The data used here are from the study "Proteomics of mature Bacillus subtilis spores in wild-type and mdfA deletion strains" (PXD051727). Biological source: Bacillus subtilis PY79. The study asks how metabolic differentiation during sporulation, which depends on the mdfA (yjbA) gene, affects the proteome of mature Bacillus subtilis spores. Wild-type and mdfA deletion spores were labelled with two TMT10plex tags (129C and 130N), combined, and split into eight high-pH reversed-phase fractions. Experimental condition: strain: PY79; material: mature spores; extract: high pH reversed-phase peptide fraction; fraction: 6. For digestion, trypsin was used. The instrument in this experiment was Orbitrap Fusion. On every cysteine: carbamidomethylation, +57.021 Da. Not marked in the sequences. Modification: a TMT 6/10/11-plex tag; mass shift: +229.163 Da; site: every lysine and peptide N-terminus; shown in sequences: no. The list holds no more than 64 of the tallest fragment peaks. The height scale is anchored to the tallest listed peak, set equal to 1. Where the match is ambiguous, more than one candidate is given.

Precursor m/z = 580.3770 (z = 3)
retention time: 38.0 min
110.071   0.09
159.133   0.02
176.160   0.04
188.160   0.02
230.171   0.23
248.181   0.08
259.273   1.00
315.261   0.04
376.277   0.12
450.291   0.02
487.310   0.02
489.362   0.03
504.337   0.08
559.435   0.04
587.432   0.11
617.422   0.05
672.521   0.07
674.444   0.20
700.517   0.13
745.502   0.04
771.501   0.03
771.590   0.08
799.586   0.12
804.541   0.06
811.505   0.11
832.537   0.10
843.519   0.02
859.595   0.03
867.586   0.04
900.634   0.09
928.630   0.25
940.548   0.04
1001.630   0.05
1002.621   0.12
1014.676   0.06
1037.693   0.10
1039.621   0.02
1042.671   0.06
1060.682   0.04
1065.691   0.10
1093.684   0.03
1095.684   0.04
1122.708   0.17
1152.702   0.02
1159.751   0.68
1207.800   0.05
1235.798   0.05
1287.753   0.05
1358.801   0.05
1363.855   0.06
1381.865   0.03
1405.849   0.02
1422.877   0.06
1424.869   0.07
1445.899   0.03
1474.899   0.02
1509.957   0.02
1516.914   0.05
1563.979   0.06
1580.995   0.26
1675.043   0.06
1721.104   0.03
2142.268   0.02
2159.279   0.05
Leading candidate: KLVEHGLQK, probability 0.99
Formula: C71[13C]12H142N17[15N]3O19
Calculated monoisotopic mass: 1738.1074 Da
Intensity explained: 41%
Protein: Surfactin synthase subunit 2 (srfAB, Q04747)
Observed mass: 1738.109 Da
Order not fixed by the main ion series: none
Explained peaks:
b4	928.630
cleaved tag	230.171
y4	674.444
b6	1122.708
b2	700.517
b3	799.586
y1	376.277
y5	811.505
b1	587.432
b5	1065.691
a5	1037.693
a4	900.634
H immonium	110.071
a3	771.590
y2	504.337
a2	672.521
b8	1363.855
y3	617.422
b7	1235.798
a7	1207.800
y6	940.548
a1	559.435
y2-NH3	487.310
y7	1039.621
y8	1152.702